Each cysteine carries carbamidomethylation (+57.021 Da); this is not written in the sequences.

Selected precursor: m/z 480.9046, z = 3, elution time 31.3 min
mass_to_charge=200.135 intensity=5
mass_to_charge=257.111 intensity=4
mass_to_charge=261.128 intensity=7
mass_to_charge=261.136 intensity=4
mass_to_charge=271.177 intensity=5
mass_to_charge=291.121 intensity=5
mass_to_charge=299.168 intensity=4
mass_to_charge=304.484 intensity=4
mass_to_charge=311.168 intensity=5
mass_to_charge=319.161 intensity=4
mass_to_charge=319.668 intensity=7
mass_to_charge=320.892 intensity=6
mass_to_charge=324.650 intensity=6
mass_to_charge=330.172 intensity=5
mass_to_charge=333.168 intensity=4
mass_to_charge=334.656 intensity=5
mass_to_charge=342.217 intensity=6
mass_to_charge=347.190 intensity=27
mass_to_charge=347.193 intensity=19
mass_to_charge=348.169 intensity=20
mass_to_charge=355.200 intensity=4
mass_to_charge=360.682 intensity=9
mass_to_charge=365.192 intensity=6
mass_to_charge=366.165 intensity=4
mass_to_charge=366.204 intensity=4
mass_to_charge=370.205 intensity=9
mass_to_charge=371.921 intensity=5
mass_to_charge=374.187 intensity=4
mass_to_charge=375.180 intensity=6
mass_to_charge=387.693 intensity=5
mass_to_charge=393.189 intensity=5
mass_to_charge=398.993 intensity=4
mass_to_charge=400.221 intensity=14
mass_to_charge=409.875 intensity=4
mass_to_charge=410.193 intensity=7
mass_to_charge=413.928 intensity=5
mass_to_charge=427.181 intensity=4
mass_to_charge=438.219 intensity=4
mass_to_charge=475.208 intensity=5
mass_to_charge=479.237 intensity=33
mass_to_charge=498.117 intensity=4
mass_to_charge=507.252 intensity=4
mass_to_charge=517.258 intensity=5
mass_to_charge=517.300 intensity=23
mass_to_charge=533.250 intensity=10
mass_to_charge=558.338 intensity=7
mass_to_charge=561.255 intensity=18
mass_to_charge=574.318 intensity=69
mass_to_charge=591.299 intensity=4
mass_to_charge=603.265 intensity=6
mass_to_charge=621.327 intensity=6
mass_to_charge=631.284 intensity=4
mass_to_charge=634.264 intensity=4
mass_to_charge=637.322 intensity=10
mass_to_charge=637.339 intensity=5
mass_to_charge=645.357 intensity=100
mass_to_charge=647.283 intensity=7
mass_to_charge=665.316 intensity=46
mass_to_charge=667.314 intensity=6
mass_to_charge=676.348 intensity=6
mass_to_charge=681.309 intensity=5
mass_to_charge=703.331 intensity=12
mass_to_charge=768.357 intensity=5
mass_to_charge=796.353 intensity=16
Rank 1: NLHNWMAGGIAEK
Confidence: 0.99
PTMs: none
Elemental formula: C63H97N19O18S
Calculated monoisotopic mass: 1439.6980 Da
Mass error: -4.2 ppm
Share of listed intensity explained: 52%
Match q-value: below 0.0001
Protein: Methyltransferase (CCNA_02339, A0A0H3C9K3)
Protein positions: 171-183
Taxon: Caulobacter vibrioides
Residues the ladder does not order: N1-H3, G9-I10, A11-K13
Ions assigned: y7 = 645.357; y6 = 574.318; b5 = 665.316; b4 = 479.237; y5 = 517.300; b3-NH3 = 348.169; y3 = 347.193; b6 = 796.353; a5 = 637.322; b5-NH3++ = 324.650; b3 = 365.192; a6 = 768.357

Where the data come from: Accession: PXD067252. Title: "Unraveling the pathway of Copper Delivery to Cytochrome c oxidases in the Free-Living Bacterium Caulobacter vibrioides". Sample species: Caulobacter vibrioides NA1000. The sample was digested using trypsin. Tandem mass spectra were obtained on timsTOF Pro.